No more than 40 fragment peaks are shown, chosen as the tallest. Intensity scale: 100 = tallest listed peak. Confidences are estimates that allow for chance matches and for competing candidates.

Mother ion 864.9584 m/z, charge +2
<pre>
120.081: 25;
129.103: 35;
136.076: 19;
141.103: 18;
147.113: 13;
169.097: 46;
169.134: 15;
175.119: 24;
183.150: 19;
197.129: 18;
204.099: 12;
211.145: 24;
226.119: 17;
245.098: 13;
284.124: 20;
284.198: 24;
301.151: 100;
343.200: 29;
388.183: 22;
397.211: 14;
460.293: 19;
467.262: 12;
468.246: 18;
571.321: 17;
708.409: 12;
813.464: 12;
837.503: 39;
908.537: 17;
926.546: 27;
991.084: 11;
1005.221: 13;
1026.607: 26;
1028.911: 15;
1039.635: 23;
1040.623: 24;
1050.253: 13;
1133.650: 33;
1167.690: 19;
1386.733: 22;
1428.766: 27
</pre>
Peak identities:
imm. F 120.081
y2 204.099
y3-NH3 284.124
y3 301.151
y4 388.183
b4 460.293
int(PQQI) 467.262
int(PQQILQ) 708.409
b7 813.464
b8-H2O 908.537
b8 926.546
b9 1039.635
b10 1167.690
b12 1428.766
Match: KLFAPQQILQC[+71.0371]SPAN
Match confidence: 90%
Alternatives: -
PTMs: propionamide on C11 | Chemical formula: C77H125N21O22S | From protein: Thymidine kinase, cytosolic (TK1, P04183) | Taxon: Homo sapiens | Observed mass: 1727.902 Da | Order taken from the database: K1-A4, P5-Q7, A14-N15

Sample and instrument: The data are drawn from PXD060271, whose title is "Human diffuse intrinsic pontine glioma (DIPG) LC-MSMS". The sample derives from Homo sapiens. Sample details: material: cells; extract: anti-Flag immunoprecipitation. Proteolysis was carried out with trypsin. Note that the data were acquired on Q Exactive HF with HCD fragmentation.